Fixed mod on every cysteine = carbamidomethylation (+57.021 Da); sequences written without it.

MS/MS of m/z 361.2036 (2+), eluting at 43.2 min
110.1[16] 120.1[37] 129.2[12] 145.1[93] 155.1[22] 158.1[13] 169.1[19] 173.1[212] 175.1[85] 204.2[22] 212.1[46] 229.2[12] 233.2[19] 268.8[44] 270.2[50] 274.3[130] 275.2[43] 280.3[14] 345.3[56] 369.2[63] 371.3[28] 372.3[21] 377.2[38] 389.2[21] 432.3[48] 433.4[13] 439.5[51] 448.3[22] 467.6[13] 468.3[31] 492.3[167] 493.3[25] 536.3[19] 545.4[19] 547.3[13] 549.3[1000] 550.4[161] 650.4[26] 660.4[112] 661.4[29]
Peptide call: ATGFAVR
Certainty: almost certain, 99%
Alternatives: none close
Modifications: none
Formula: C32H52N10O9
Theoretical neutral mass: 720.3919 Da
Error: +1.1 ppm
Matched intensity: 74%
Backbone bonds with an ion: 6 of 6
Observed mass: 720.393 Da
Order not fixed by the main ion series: none
Marked peaks:
mz,ion
120.1,imm. F
145.1,a2
155.1,b2-18
173.1,b2
175.1,y1
212.1,b3-18
274.3,y2
345.3,y3
377.2,b4
448.3,b5
492.3,y4
493.3,y4+i
547.3,b6
549.3,y5
550.4,y5+i
650.4,y6

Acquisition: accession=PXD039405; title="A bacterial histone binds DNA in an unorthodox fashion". Experimental condition: organism: Bdellovibrio bacteriovorus; material: cells; extract: sucrose gradient top fraction (soluble cytosolic proteins); method: LTQ Orbitrap Velos, CID, 120 min stepped gradient. For digestion, trypsin was used. These are CID spectra. MS2 resolution: low (0.5 m/z tolerance).